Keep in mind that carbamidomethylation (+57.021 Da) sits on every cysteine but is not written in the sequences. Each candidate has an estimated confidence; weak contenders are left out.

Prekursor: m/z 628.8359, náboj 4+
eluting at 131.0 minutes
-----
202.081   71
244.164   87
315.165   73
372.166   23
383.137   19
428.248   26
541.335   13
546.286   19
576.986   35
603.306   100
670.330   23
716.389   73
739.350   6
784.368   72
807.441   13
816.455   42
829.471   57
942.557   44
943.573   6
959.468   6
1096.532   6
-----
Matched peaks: 244.164 = y2 +PK; 959.468 = y9; 1096.532 = y10 +H; 816.455 = y15(2+); 576.986 = y16(3+) +P; 372.166 = b3 +YAH; 670.330 = b7; 784.368 = b8 +N; 546.286 = b11(2+) +PPL; 807.441 = y15-18(2+)
Potential peptides:
1. YAHLGGANPPLIVIHGNQTDSIPK	fairly confident, 90%
Elemental formula: C113H178N32O33
Precursor mass error: -3.5 ppm
Backbone bonds with an ion: 8 of 23
Protein: GTPase Der (der, Q88PJ3)
Location: 399-422
Observed mass: 2511.314 Da
Stretches of unproven order: Y1-H3, L4-A7, P10-L11, I12-I14, G16-I22, P23-K24
Further peaks fit a co-eluting peptide: SNILLIGPTGSGK/2 at m/z 628.86, with 202.081 = b2; 315.165 = b3; 428.248 = b4; 541.335 = b5; 603.306 = y7; 716.389 = y8; 829.471 = y9; 942.557 = y10

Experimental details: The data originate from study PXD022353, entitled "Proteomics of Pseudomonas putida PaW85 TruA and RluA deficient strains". Origin (species): Pseudomonas putida KT2440. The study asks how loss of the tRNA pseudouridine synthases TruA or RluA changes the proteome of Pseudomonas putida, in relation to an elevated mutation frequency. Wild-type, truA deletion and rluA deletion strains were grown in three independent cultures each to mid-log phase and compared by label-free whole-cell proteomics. The digest was prepared with trypsin. MS/MS acquired on LTQ Orbitrap XL.